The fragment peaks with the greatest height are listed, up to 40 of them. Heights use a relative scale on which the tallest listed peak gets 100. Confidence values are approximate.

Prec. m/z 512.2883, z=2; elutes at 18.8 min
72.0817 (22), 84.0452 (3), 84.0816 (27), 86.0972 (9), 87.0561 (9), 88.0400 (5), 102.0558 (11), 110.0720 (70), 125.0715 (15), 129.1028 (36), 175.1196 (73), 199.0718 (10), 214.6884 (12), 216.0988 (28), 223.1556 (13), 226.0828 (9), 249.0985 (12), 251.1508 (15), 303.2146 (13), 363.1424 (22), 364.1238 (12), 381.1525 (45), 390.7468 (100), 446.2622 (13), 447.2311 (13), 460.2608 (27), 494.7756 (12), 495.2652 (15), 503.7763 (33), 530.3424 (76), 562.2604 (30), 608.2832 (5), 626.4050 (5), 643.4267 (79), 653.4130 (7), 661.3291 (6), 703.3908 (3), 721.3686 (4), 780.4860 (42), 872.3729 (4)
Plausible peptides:
1. NEHINIKR | 99%
PTMs: none
Calculated mass: 1022.5621 Da
Intensity explained: 76%
Protein: 60S ribosomal protein L21 (PF3D7_1426000, Q8ILK3)
Measured neutral mass: 1022.562 Da
Peak identities: 84.0452 (imm E-H2O), 84.0816 (imm K-NH3), 86.0972 (imm L/I), 87.0561 (a1), 102.0558 (imm E), 110.0720 (imm H), 175.1196 (y1), 216.0988 (a2), 223.1556 (internal HI-CO), 226.0828 (b2-H2O), 251.1508 (internal HI), 303.2146 (y2), 363.1424 (b3-H2O), 364.1238 (b3-NH3), 381.1525 (b3), 390.7468 (y6^2+), 446.2622 (y7-H2O^2+), 503.7763 (precursor-NH3^2+), 530.3424 (y4), 608.2832 (b5), 626.4050 (y5-NH3), 643.4267 (y5), 721.3686 (b6), 780.4860 (y6)

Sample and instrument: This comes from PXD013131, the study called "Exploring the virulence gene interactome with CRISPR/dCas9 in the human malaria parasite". Sample: Plasmodium falciparum 3D7. The sample: strain: 3D7. The protease here was trypsin. MS instrument: Q Exactive HF-X | fragmentation: HCD.